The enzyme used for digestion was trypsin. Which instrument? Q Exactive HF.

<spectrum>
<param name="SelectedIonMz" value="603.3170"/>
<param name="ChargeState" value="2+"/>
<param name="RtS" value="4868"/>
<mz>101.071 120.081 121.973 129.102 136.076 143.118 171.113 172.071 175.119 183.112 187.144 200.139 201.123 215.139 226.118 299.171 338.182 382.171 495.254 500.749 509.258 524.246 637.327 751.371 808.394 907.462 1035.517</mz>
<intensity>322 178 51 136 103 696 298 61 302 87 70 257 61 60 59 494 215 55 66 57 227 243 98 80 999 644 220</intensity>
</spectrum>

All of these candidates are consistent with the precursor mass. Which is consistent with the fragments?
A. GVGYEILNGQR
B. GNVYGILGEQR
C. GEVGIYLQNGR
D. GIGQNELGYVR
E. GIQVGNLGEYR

Option: E; peptide: GIQVGNLGEYR. The counts of b and y ions that match are 1 for A, 2 for B, 1 for C, 3 for D and 10 for E.

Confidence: confident, 99%
Matched peaks:
808.394,y7
143.118,a2
907.462,y8
299.171,b3
101.071,immonium Q
175.119,y1
171.113,b2
524.246,y4
509.258,y9-18(2+)
1035.517,y9
338.182,y2
136.076,immonium Y
637.327,y5
751.371,y6
172.071,int. GN